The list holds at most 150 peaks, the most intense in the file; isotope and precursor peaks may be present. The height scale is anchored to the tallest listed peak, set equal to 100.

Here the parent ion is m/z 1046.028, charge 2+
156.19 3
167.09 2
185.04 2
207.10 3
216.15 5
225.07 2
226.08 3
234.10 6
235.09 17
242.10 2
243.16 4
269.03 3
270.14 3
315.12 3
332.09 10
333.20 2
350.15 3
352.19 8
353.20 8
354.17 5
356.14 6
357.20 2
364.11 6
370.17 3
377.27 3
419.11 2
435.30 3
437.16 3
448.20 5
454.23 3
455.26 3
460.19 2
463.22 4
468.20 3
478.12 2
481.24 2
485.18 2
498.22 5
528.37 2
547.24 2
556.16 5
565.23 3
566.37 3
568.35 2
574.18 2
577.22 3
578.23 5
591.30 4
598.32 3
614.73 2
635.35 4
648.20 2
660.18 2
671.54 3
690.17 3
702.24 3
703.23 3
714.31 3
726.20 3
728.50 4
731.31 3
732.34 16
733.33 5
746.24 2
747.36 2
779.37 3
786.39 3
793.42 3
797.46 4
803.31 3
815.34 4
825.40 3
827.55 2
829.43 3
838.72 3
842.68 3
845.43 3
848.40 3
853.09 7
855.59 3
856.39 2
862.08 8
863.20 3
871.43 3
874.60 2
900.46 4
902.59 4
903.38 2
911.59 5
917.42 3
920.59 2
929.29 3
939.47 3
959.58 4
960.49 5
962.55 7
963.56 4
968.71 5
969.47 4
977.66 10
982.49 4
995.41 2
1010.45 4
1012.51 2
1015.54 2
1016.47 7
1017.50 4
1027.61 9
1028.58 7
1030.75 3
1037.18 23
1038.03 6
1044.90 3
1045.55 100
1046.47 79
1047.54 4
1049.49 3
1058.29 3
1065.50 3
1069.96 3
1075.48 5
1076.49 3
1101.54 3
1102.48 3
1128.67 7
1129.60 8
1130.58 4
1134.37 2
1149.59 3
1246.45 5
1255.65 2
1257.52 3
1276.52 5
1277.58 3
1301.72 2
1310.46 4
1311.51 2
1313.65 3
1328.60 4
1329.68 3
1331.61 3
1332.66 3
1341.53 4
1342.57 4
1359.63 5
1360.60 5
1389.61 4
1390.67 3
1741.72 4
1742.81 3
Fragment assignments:
m/z 207.10: a2
m/z 235.09: b2
m/z 270.14: y2
m/z 332.09: b3-18
m/z 350.15: b3
m/z 352.19: y3-17
m/z 419.11: b4-18
m/z 437.16: b4
m/z 481.24: y4-17
m/z 498.22: y4
m/z 556.16: b5-18
m/z 565.23: y10^2
m/z 574.18: b5
m/z 635.35: y5
m/z 702.24: b6
m/z 714.31: y6-18
m/z 732.34: y6
m/z 733.33: y6 iso1
m/z 815.34: b7
m/z 845.43: y7
m/z 862.08: b15^2
m/z 871.43: y15^2
m/z 959.58: y8
m/z 962.55: b8
m/z 963.56: b8 iso1
m/z 977.66: y17^2
m/z 1016.47: y9
m/z 1017.50: y9 iso1
m/z 1037.18: prec-18^2
m/z 1075.48: b9
m/z 1076.49: b9 iso1
m/z 1129.60: y10
m/z 1130.58: y10 iso1
m/z 1359.63: b12
m/z 1360.60: b12 iso1
Proposed peptide: HPDSHQLFIGNLPHEVDK[Label:13C(6)15N(2)]
Est. probability: 99%
Modified residues: a heavy SILAC label on K18; Molecular formula: C87[13C]6H139N25[15N]2O28; Calculated monoisotopic mass: 2090.0425 Da; Backbone bonds with an ion: 16 of 17

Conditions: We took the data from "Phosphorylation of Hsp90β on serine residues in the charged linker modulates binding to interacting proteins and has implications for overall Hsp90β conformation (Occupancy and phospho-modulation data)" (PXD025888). Sampled organism(s): Homo sapiens. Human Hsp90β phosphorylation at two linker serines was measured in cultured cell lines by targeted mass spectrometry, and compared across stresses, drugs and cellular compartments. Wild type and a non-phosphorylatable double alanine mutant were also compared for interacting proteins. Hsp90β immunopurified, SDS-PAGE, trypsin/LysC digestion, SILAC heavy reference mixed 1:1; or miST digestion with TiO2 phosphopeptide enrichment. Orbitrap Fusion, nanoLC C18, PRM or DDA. Measured on Orbitrap Fusion. Fragment masses are of low resolution, good to about 0.5 m/z.